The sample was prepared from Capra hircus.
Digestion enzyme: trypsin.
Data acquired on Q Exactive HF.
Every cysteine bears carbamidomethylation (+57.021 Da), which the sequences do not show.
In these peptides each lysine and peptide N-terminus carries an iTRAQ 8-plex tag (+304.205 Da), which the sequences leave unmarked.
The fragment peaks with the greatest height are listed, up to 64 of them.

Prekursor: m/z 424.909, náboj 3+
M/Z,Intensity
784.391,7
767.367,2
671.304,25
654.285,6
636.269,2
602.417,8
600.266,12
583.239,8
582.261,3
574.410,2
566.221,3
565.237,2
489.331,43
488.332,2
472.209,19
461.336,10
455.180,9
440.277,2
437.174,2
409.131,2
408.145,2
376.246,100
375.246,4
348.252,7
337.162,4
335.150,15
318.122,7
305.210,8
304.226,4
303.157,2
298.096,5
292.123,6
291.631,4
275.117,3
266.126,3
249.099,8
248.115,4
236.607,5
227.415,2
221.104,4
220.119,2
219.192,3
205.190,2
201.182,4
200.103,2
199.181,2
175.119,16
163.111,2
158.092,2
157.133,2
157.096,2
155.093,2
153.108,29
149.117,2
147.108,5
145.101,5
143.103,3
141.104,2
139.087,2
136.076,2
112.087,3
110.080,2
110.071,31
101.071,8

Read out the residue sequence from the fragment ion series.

Precursor neutral mass is 1271.705 Da (m/z 424.909, charge state 3+).

y series (read from the C-terminus; start 19.018, water plus a proton):
y1 175.119: +156.101 = R
y2 335.150: +160.031 = C(+57.02)
y3 472.209: +137.059 = H
y4 600.266: +128.057 = Q
y5 671.304: +71.038 = A
y6 784.391: +113.087 = L/I
Mass difference, last y ion to MH+: 488.32 = a gap that fits A + L/I, after taking off the terminal +304.21 (order open)

b ladder from the N-terminus, baseline proton = 1.007:
b1 376.246: +375.239 = A with the terminal +304.21
b2 489.331: +113.085 = L/I
b3 602.417: +113.086 = L/I

The peptide ALLAQHCR is the match, with a theoretical mass of 1271.708 Da. The ladders do not distinguish L from I.

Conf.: firm, 99%
Peaks accounted for: 376.246 (b1), 489.331 (b2), 110.071 (imm(H)), 671.304 (y5), 472.209 (y3), 175.119 (y1), 335.150 (y2), 600.266 (y4), 461.336 (a2), 455.180 (y3-NH3), 101.071 (imm(Q)), 602.417 (b3), 583.239 (y4-NH3), 305.210 (intact tag), 784.391 (y6), 318.122 (y2-NH3), 348.252 (a1), 292.123 (y4-NH3++), 654.285 (y5-NH3), 298.096 (internal HC), 236.607 (y3++), 337.162 (internal AQH), 112.087 (imm(R-NH3)), 266.126 (internal QH), 158.092 (y1-NH3), 767.367 (y6-NH3), 200.103 (internal AQ)